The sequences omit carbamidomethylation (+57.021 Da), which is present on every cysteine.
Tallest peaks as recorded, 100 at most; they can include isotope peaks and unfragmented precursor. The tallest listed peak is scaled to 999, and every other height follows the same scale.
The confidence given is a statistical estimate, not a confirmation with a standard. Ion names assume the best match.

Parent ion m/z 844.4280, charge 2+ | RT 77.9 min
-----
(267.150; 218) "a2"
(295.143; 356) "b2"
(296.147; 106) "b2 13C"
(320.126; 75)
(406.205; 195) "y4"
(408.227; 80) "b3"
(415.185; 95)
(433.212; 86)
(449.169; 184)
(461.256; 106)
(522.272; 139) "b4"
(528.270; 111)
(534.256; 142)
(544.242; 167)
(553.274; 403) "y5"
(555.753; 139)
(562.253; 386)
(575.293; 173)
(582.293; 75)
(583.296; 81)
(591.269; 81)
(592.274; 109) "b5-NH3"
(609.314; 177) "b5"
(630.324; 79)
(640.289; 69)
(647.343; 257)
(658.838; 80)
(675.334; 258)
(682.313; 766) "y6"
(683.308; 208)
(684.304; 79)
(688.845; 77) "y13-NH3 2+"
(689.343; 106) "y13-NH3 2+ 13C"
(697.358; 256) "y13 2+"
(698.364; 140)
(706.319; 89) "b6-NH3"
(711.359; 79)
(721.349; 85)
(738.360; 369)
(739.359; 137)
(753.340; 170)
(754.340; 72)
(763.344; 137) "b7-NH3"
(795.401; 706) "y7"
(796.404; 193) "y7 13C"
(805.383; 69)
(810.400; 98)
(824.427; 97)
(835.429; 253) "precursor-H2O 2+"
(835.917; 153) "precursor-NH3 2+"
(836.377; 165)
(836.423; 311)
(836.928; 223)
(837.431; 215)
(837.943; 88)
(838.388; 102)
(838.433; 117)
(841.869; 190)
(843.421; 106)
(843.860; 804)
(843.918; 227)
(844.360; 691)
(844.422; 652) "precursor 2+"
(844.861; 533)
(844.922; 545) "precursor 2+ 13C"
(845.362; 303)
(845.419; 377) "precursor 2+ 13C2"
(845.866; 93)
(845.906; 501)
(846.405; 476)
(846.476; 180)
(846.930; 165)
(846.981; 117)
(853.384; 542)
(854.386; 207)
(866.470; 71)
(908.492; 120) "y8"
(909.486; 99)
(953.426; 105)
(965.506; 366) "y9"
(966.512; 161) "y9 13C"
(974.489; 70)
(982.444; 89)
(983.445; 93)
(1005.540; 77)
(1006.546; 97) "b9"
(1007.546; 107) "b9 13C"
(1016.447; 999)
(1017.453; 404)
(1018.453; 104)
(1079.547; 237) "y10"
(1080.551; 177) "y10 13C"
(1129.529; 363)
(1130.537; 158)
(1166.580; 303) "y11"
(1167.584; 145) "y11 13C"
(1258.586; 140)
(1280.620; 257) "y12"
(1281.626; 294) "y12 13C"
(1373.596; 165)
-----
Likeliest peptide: FFINSNGLIEFSGSR [99%]
Mass error: +2.9 ppm | Bond coverage: 10 of 14 | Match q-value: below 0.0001 | Precursor neutral mass: 1686.841 Da | Stretches of unproven order: S12-R15

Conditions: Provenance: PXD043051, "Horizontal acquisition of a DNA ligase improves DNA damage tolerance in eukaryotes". organism=Adineta vaga. Recorded for this sample: material: whole animal soluble protein extract. The proteins underwent trypsin digestion. The spectra were recorded on timsTOF Pro.